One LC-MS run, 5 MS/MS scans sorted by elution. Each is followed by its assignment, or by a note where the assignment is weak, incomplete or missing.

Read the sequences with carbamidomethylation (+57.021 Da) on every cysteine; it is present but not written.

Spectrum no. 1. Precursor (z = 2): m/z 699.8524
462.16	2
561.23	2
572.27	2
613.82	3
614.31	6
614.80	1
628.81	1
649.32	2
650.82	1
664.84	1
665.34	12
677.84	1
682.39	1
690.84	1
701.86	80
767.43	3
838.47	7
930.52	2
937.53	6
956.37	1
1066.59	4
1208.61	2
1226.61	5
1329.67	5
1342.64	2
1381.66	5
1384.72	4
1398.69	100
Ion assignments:
- 462.16: b4
- 561.23: b5
- 613.82: y10^2+
- 649.32: y11^2+
- 690.84: precursor-18^2+
- 767.43: y6
- 838.47: y7
- 937.53: y8
- 1066.59: y9
- 1208.61: y10-18
- 1226.61: y10
- 1398.69: precursor
Candidates:
1) TACEVAEISYKK, highly likely
Modifications: only the fixed ones
Molecular formula: C60H99N15O21S
Theoretical neutral mass: 1397.6861 Da
Bonds covered: 6 of 11
Observed mass: 1397.690 Da
Residues whose order the peaks leave open: E7-K12

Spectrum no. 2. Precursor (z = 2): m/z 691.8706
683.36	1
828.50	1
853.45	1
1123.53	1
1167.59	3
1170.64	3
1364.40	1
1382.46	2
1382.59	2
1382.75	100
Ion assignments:
- 683.36: precursor-17^2+
- 853.45: y7
- 1123.53: b10
- 1167.59: y10
Candidates:
1) SKGKEVMESFIK, highly likely
Modifications: none
Molecular formula: C61H103N15O19S
Theoretical neutral mass: 1381.7275 Da
Bonds covered: 3 of 11
Observed mass: 1381.727 Da
Residues whose order the peaks leave open: S1-K2, G3-E5, V6-F10, I11-K12

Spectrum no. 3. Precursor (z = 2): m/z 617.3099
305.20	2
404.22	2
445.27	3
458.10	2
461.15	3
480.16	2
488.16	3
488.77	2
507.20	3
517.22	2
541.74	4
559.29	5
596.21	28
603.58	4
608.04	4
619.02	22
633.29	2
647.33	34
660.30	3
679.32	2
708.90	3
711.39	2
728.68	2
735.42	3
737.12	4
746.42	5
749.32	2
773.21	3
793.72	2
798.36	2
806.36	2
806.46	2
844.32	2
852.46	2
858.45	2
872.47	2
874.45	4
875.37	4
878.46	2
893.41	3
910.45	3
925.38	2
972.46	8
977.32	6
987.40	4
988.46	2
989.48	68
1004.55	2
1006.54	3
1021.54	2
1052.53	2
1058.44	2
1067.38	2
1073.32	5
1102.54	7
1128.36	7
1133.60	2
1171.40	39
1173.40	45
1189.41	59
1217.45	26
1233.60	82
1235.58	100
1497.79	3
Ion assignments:
- 647.33: y5
- 874.45: y7
- 875.37: b7
- 972.46: y8-17
- 988.46: b8
- 989.48: y8
Candidates:
1) MLDQVCQLAR, almost certain
Modifications: only the fixed ones
Molecular formula: C50H88N16O16S2
Theoretical neutral mass: 1232.6006 Da
Bonds covered: 5 of 9
Observed mass: 1232.605 Da
Residues whose order the peaks leave open: M1-L2, Q4-V5, C6-Q7, A9-R10

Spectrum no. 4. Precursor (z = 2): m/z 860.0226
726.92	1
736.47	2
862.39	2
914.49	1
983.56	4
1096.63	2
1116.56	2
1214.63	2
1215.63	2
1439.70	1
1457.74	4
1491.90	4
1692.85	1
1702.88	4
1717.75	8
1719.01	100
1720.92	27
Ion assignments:
- 736.47: b7
- 983.56: y9
- 1096.63: y10
- 1491.90: y14
Candidates:
1) LNPGLKLPSQNIAVVR, about even
Observed mass: 1718.031 Da

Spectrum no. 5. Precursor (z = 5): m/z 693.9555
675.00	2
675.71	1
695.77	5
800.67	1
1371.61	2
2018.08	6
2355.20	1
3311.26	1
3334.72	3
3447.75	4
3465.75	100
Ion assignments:
- 3334.72: y27
- 3465.75: precursor
Candidates:
1) MHEHATKFETEIIFDHINKVDLQNRPFR, about even
Observed mass: 3464.741 Da

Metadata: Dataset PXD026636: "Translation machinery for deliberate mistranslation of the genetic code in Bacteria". Organism: Escherichia coli. The study examines whether an unusual prolyl-tRNA synthetase isoform (ProRSx) and its tRNA (tRNAProA), found mainly in plant-pathogenic Streptomyces, let cells read GCU alanine codons as proline. A GFP-mCherry reporter protein was purified from Escherichia coli and analysed by mass spectrometry to detect Ala→Pro substitutions. Sample conditions: material: affinity-purified GFP-mCherry reporter protein; extract: trypsin and chymotrypsin digest. The digestion used trypsin. For these measurements the instrument was timsTOF Pro.